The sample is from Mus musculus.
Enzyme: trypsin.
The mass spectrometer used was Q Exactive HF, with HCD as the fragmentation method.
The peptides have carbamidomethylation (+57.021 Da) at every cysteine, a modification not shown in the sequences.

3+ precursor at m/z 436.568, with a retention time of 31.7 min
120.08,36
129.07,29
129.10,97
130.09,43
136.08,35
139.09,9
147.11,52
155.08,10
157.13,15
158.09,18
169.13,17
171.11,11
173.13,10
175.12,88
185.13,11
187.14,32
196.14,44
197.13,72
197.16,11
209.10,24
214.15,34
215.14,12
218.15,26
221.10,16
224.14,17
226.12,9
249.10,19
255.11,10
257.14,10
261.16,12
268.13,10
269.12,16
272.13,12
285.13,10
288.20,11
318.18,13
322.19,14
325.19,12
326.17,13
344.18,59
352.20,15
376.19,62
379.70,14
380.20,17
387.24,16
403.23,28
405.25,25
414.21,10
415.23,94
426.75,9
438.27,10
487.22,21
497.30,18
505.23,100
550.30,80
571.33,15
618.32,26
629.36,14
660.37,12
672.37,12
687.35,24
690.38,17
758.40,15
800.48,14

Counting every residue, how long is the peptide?
Its length is 11 residues.

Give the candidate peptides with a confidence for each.
KYLPSTLESNR
Certainty: 99%

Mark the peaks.
136.08 is Y immonium, 158.09 is y1-17, 175.12 is y1, 272.13 is y2-17, 326.17 is int TLE-18, 344.18 is int TLE, 376.19 is y3, 387.24 is b3-18, 405.25 is b3, 487.22 is y4-18, 505.23 is y4, 571.33 is b5-18, 618.32 is y5, 672.37 is b6-18, 690.38 is b6

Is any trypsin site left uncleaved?
Cleavage was missed after K1, for a total of 1.